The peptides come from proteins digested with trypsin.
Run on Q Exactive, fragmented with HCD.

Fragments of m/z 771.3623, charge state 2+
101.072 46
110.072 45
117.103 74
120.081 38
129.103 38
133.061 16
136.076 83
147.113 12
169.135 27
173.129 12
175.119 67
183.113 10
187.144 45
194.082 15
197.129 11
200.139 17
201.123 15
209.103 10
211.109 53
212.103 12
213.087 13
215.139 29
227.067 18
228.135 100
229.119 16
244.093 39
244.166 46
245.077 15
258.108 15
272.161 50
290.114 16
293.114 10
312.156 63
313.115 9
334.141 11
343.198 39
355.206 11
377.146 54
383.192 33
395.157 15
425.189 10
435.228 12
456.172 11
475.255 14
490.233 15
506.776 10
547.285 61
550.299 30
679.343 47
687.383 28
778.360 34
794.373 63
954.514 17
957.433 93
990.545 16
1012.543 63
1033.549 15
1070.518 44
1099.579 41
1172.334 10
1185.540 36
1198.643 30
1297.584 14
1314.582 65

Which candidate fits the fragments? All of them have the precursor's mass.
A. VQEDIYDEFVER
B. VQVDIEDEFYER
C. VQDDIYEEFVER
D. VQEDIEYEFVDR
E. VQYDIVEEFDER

(A)
Matched b and y fragment ions: 9 for A, 3 for B, 5 for C, 6 for D and 3 for E.

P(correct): 99%
Labelled peaks: immonium Q 101.072, immonium F 120.081, immonium Y 136.076, y1 175.119, a2 200.139, b2-NH3 211.109, b2 228.135, y4 550.299, y5 679.343, y6 794.373, y7 957.433, y8 1070.518, y9 1185.540, y10 1314.582